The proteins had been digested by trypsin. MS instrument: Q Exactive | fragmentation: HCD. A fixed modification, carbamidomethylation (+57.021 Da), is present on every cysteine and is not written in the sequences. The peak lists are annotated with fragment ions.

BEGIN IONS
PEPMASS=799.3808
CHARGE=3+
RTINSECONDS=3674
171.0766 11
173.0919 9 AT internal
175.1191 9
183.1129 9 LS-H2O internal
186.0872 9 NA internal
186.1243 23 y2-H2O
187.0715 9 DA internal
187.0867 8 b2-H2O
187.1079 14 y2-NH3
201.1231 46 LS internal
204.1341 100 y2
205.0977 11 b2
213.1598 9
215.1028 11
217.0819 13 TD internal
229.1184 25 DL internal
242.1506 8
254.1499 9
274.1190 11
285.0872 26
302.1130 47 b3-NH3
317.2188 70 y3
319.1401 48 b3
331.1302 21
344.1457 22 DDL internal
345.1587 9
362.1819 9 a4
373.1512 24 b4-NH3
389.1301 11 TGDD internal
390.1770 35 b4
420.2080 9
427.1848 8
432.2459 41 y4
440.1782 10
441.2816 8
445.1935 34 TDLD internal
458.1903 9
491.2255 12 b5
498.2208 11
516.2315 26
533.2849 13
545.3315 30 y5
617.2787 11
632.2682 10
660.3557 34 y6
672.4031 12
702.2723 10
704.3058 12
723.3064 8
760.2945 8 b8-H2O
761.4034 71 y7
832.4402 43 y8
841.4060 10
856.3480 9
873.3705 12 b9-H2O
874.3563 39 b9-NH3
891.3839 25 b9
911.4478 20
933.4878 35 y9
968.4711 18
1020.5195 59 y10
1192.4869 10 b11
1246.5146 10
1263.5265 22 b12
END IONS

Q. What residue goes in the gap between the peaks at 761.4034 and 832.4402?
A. Difference 71.0368, in line with alanine (A) (residue mass 71.0371).

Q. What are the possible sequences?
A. FGNATGDDLWDALSTATDLDIGK
ID confidence: near certain

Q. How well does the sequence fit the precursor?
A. Theory gives m/z 799.3799; the error is then +1.1 ppm.

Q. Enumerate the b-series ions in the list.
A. b2, b3, b4, b5, b9, b11 and b12.

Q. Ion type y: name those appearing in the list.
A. y2, y3, y4, y5, y6, y7, y8, y9 and y10.